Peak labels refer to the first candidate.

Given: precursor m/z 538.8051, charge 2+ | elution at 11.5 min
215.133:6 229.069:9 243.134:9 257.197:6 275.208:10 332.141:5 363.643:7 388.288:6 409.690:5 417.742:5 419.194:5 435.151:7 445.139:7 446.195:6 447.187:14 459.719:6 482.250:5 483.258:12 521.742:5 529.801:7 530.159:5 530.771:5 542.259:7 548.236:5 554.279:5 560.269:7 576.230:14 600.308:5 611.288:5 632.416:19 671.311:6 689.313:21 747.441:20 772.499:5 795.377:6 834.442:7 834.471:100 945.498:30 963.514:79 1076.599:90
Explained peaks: 243.134 -> b2, 257.197 -> y2-H2O, 275.208 -> y2, 388.288 -> y3, 417.742 -> y7^2, 447.187 -> int SDML, 529.801 -> precursor-H2O^2, 548.236 -> a5, 576.230 -> b5, 632.416 -> y5, 671.311 -> b6-H2O, 689.313 -> b6, 747.441 -> y6, 834.471 -> y7, 945.498 -> y8-H2O, 963.514 -> y8, 1076.599 -> precursor
Match: IESDMLIKK
How sure: almost certain
PTMs: none
Formula: C47H85N11O15S
Explained intensity: 75%
Protein's organism: Saccharomyces cerevisiae
Precursor neutral mass: 1075.596 Da
Residues the ladder does not order: none

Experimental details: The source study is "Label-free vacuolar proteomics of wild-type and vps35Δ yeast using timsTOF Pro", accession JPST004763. Biological source: Saccharomyces cerevisiae. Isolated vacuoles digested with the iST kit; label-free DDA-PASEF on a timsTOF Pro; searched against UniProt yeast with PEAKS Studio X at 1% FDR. Experimental condition: strain: BY4741; material: isolated vacuoles; genotype: vps35 deletion; time: stationary phase. Protease: trypsin. Instrument | timsTOF Pro.